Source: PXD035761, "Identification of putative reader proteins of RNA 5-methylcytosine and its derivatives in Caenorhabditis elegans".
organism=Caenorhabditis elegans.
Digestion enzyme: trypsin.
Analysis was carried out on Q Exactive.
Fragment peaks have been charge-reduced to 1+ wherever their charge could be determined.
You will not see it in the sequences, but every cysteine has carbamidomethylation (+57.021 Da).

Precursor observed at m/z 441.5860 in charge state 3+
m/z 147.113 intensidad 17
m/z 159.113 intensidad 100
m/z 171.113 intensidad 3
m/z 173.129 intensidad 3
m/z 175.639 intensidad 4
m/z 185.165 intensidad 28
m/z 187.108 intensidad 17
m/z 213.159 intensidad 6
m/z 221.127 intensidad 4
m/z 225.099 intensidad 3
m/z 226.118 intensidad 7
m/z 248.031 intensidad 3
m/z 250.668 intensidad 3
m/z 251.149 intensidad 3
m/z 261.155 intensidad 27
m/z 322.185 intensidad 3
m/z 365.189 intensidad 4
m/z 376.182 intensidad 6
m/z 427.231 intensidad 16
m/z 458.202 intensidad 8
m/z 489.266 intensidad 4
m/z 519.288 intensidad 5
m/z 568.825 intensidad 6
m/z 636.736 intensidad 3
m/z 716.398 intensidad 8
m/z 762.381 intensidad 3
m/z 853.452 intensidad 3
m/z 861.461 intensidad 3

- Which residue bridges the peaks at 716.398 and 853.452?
  Subtraction gives 137.054, which matches the residue mass of histidine (H) (137.059).

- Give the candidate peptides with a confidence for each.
  SVVALHNLIDNK 99%

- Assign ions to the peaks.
  y1 147.113, y2 261.155, y3 376.182, y4 489.266, y6 716.398, y7 853.452, y7(2+) 427.231, y9(2+) 519.288, y10(2+) 568.825, b2 187.108, a2 159.113, internal VA 171.113, internal LH 251.149, internal ALH 322.185

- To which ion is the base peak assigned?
  The ion at m/z 159.113 is a2, corresponding to the first 2 residues (SV), charge 1+, minus CO.

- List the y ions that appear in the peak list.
  y1, y2, y3, y4, y6, y7, y9 and y10.

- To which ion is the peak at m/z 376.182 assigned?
  mz=376.182; ion=y3; description=the last 3 residues (DNK), charge 1+

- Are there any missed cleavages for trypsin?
  Zero.